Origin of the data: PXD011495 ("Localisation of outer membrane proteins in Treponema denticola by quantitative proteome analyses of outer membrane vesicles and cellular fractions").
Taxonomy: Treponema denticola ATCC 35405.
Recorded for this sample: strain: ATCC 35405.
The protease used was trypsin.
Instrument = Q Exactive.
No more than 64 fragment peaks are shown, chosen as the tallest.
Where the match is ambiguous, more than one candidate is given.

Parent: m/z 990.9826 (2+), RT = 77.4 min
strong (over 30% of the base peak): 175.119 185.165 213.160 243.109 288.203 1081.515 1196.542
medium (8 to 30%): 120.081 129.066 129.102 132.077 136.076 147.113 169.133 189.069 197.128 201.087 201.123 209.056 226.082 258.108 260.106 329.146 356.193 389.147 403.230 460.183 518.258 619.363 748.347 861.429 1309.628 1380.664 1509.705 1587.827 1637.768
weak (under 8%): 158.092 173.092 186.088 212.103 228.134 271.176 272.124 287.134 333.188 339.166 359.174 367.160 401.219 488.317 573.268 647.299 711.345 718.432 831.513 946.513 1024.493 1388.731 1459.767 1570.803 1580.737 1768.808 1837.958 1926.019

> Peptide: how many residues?
It contains 18 residues.

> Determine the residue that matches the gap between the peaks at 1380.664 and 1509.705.
The gap amounts to 129.041; the matching residue is glutamate (E) at residue mass 129.043.

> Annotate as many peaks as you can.
y2 288.203, y9 1081.515, a2 185.165, y1 175.119, y10 1196.542, b2 213.160, y11 1309.628, y3 403.230, int MGA 260.106, imm(Y) 136.076, y12 1380.664, y7 861.429, y6 748.347, int MG 189.069, int GAE 258.108, int AE 201.087, int MGAE 389.147, y13 1509.705, int GAEA 329.146, int GA 129.066, y15 1637.768, y4 518.258, y8 1024.493, y16 1768.808, y1-NH3 158.092, y14 1580.737, int AEA 272.124, y5 647.299, int AE-CO 173.092, y2-NH3 271.176, b4 401.219

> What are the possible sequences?
VIMGAEALDGYLTEDDLR
Conf.: very strong

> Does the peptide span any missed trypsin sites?
The peptide contains none.